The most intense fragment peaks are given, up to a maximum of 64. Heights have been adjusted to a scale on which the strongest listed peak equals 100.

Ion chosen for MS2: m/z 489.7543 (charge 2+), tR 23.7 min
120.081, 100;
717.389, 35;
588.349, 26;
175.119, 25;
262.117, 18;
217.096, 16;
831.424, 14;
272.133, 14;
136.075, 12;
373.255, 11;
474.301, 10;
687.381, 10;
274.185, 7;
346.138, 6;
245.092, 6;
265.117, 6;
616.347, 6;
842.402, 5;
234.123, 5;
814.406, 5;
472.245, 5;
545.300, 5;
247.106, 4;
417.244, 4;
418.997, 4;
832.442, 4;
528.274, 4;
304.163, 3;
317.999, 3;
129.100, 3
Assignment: FNENTVVR (secure)
Mods: none; Formula: C42H67N13O14; Calculated monoisotopic mass: 977.4930 Da; Order taken from the database: none
Peaks accounted for:
| m/z | ion |
|---|---|
| 175.12 | y1 |
| 274.19 | y2 |
| 373.26 | y3 |
| 474.30 | y4 |
| 588.35 | y5 |
| 717.39 | y6 |
| 831.42 | y7 |
| 262.12 | b2 |
| 814.41 | y7-NH3 |
| 245.09 | b2-NH3 |
| 234.12 | a2 |
| 120.08 | imm(F) |

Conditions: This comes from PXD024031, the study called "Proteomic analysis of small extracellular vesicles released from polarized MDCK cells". Source organism: Canis lupus familiaris. Conditions of this sample: strain: MDCK; material: small extracellular vesicles (100,000 g pellet) from conditioned medium; medium: culture medium without fetal bovine serum. Digested with trypsin. MS instrument: Q Exactive.